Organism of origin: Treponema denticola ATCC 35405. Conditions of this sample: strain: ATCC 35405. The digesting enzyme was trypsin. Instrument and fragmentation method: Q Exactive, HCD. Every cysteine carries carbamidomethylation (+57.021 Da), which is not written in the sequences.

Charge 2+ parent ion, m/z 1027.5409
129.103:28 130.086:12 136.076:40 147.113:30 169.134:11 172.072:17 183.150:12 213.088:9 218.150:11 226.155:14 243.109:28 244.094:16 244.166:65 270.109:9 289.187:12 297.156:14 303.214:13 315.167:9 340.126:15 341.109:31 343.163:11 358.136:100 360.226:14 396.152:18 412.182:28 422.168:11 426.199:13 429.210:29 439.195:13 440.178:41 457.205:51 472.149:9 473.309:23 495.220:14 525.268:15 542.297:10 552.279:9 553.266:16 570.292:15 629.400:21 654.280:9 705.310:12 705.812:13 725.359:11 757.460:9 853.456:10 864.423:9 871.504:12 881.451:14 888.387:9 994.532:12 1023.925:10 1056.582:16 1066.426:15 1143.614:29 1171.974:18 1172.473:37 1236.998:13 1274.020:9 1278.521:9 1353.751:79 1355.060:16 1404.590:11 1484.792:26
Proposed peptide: NGADVIMPISGGANQGVLAAAK
Assignment confidence: 99%
Runners-up: -
Modifications: none | Formula: C87H148N26O29S | Share of listed intensity explained: 58% | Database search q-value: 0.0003 | Protein match: Lipoprotein, putative (TDE_0951, Q73P48) | Species: Treponema denticola | Observed mass: 2053.067 Da | Order not fixed by the main ion series: N1-G2, P8-I9, G11-A13, G16-V17
Annotation: [(129.103, "y1-H2O"), (130.086, "y1-NH3"), (147.113, "y1"), (172.072, "b2"), (218.150, "y2"), (243.109, "b3"), (244.094, "int. GAD"), (289.187, "y3"), (315.167, "int. ISGG"), (340.126, "b4-H2O"), (341.109, "b4-NH3"), (343.163, "int. GADV"), (358.136, "b4"), (360.226, "y4"), (429.210, "a5"), (439.195, "b5-H2O"), (440.178, "b5-NH3"), (457.205, "b5"), (473.309, "y5"), (542.297, "a6"), (552.279, "b6-H2O"), (553.266, "b6-NH3"), (570.292, "b6"), (629.400, "y7"), (757.460, "y8"), (871.504, "y9"), (1056.582, "y12"), (1143.614, "y13"), (1353.751, "y15"), (1484.792, "y16")]